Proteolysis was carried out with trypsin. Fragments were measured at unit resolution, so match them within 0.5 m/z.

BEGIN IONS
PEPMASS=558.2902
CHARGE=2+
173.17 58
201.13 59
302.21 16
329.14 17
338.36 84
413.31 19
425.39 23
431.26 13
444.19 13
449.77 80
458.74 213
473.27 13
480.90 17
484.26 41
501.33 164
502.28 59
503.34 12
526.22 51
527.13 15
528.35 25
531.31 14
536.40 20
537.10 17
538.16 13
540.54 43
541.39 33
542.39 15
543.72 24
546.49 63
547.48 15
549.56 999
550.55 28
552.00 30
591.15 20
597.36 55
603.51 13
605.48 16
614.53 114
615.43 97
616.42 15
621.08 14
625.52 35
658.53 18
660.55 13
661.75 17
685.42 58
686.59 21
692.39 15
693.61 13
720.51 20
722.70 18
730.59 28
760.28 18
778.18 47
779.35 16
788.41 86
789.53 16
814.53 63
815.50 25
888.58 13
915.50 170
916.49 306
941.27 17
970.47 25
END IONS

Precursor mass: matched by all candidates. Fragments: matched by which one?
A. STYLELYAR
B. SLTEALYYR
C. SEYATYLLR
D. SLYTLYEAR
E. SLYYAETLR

B, peptide SLTEALYYR. Number of matched b and y ions: 1 for A, 12 for B, 3 for C, 4 for D and 4 for E.

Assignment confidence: 0.99
Peaks accounted for: y2 (338.36), y3 (501.33), y4 (614.53), y5 (685.42), y6 (814.53), y7 (915.50), b2 (201.13), b5 (502.28), b6 (615.43), a2 (173.17), p-H2O 2+ (549.56), b5 isotope (503.34), b6 isotope (616.42), y5 isotope (686.59), y6 isotope (815.50)